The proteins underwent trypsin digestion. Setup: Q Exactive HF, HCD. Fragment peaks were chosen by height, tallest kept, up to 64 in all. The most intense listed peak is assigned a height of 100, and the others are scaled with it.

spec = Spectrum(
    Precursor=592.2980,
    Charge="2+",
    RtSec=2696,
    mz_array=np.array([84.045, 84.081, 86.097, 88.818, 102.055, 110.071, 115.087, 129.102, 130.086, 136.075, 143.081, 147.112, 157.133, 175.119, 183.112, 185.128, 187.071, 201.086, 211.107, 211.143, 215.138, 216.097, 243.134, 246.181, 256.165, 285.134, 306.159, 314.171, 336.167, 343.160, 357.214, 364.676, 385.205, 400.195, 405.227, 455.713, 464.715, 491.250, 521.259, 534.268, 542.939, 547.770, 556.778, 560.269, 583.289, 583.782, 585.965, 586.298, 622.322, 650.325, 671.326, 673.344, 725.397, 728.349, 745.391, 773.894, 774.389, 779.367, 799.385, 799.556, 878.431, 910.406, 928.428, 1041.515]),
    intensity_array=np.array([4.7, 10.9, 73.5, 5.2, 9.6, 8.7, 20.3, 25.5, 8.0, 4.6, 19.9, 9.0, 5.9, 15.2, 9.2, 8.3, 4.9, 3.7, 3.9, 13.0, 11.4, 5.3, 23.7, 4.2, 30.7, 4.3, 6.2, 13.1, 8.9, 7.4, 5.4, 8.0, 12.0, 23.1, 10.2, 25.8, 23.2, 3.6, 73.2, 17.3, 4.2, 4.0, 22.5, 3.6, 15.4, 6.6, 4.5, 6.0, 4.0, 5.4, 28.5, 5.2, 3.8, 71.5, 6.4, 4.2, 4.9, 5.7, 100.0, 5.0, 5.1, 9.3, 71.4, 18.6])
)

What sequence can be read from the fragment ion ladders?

The neutral mass is 1182.581 Da for the 2+ precursor at m/z 592.2980.

y series (read from the C-terminus; start 19.018, water plus a proton):
y1 175.119: +156.101 = R
y2 306.159: +131.040 = M
y3 405.227: +99.068 = V
y4 534.268: +129.041 = E
y5 671.326: +137.058 = H
y6 728.349: +57.023 = G
y7 799.385: +71.036 = A
y8 928.428: +129.043 = E
y9 1041.515: +113.087 = L/I
Gap between the last y ion and the whole peptide (MH+): 142.07 = a mass that would fit A + A

b fragments, read from the N-terminus, starting with one proton (1.007):
b2 143.081: +142.074 = a mass that would fit A + A
b3 256.165: +113.084 = L/I
b4 385.205: +129.040 = E
b(n) 650.325: +265.120 = perhaps H + Q (order unknown)
b(n) 779.367: +129.042 = E
b(n) 878.431: +99.064 = V
Taking water and the last b ion from MH+ leaves 287.15 = perhaps M + R (order unknown)

Result: <gap 142.074>LEAGHEVMR, incomplete where a mass is shown. L is written for L/I.

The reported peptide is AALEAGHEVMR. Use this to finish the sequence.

142.074: AA, 142.074 by calculation
Peptide mass: 1182.582 Da (calculated).

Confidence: confident
Assignments:
- 175.119: y1
- 306.159: y2
- 405.227: y3
- 534.268: y4
- 671.326: y5
- 336.167: y5 2+
- 728.349: y6
- 364.676: y6 2+
- 799.385: y7
- 400.195: y7 2+
- 928.428: y8
- 464.715: y8 2+
- 1041.515: y9
- 521.259: y9 2+
- 556.778: y10 2+
- 143.081: b2
- 256.165: b3
- 385.205: b4
- 650.325: b7
- 779.367: b8
- 878.431: b9
- 910.406: y8-H2O
- 455.713: y8-H2O 2+
- 547.770: y10-H2O 2+
- 115.087: a2
- 357.214: a4
- 583.289: precursor-H2O 2+
- 583.782: precursor-NH3 2+
- 157.133: AL-CO internal
- 185.128: AL internal
- 201.086: EA internal
- 215.138: LE-CO internal
- 243.134: LE internal
- 314.171: ALE internal
- 84.045: imm. E-H2O
- 86.097: imm. L/I
- 102.055: imm. E
- 110.071: imm. H